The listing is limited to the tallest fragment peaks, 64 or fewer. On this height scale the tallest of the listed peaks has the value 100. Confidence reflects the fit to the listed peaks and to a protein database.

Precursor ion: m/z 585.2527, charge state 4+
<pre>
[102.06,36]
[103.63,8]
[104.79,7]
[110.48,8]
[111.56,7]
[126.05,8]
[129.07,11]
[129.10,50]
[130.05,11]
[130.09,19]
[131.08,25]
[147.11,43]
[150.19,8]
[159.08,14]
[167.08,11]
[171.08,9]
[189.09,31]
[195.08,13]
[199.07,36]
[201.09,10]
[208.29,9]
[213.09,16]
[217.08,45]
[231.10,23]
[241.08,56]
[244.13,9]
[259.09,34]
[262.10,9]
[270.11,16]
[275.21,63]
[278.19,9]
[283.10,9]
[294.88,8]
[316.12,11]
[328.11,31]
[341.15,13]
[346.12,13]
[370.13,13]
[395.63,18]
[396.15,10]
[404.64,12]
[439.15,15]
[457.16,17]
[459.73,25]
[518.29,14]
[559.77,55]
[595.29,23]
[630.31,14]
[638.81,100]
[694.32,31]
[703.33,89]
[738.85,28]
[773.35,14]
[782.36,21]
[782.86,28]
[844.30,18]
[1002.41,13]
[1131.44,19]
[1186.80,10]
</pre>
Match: EESEEGNSAESAAEERDQDKK
Confidence in the match: very strong, 99%
PTMs: none | Molecular formula: C90H144N28O45 | Error: -1.0 ppm | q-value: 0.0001 | Species: Mus musculus | Measured neutral mass: 2336.982 Da
Labelled peaks: [(102.06, "a(1)+"), (129.10, "y(1)-H2O+"), (130.09, "y(1)-NH3+"), (131.08, "internal-SA-CO"), (147.11, "y(1)+"), (159.08, "internal-SA"), (189.09, "internal-ES-CO"), (199.07, "internal-ES-H2O"), (201.09, "internal-AE"), (217.08, "internal-ES"), (231.10, "a(2)+"), (241.08, "b(2)-H2O+"), (244.13, "internal-DK"), (259.09, "b(2)+"), (275.21, "y(2)+"), (328.11, "b(3)-H2O+"), (346.12, "b(3)+"), (457.16, "b(4)-H2O+"), (459.73, "y(7)++"), (518.29, "y(4)+"), (559.77, "y(9)++"), (595.29, "y(10)++"), (638.81, "y(11)++"), (694.32, "y(12)-H2O++"), (703.33, "y(12)++"), (738.85, "y(13)++"), (782.36, "y(14)++"), (782.86, "y(14)++ iso1"), (844.30, "b(8)-H2O+")]

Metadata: The sample derives from Mus musculus. Sample conditions: strain: E14 mouse embryonic stem cells; material: cell lysate; genotype: stable expression of human PADI4; extract: cyclic peptide pull-down. Peptides were produced with trypsin as the protease. The measurements used Q Exactive as the mass spectrometer and HCD for fragmentation.